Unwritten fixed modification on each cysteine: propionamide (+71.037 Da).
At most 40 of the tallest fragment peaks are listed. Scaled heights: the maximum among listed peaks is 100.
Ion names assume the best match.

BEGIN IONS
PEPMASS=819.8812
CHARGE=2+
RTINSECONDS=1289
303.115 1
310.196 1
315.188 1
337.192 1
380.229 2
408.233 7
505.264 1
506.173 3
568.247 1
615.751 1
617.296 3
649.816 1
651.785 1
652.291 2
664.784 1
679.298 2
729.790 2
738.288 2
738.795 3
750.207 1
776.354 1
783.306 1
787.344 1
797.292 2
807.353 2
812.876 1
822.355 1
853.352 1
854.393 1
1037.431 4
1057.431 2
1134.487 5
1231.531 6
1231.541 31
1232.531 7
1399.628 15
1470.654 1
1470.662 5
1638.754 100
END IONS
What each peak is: [(337.19, "b4"), (651.79, "y13^2+"), (853.35, "y8"), (1037.43, "y10"), (1134.49, "y11"), (1231.54, "y12"), (1399.63, "y14"), (1470.66, "y15"), (1638.75, "precursor")]
Suggested sequence: APAPAPPPSGSTSCGDR
Probability: 0.90
Lower-ranked matches: none close
Modified residues: only the fixed ones
Chemical formula: C67H107N21O25S
Theoretical neutral mass: 1637.7468 Da
Precursor error: +0.7 ppm
Bonds covered: 7 of 16
Source protein: Splicing factor, arginine/serine-rich 19 (SCAF1, Q9H7N4)
Residues: 662-678
Precursor neutral mass: 1637.748 Da
Order not fixed by the main ion series: A1-P2, P8-S9, G10-R17

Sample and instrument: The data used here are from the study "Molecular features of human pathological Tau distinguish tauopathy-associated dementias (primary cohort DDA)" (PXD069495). Sample species: Homo sapiens. The sample: material: cerebral cortex; clinical group: chronic traumatic encephalopathy; extract: sarkosyl-insoluble fraction. The peptides come from proteins digested with trypsin. What were the spectra measured on? timsTOF Pro.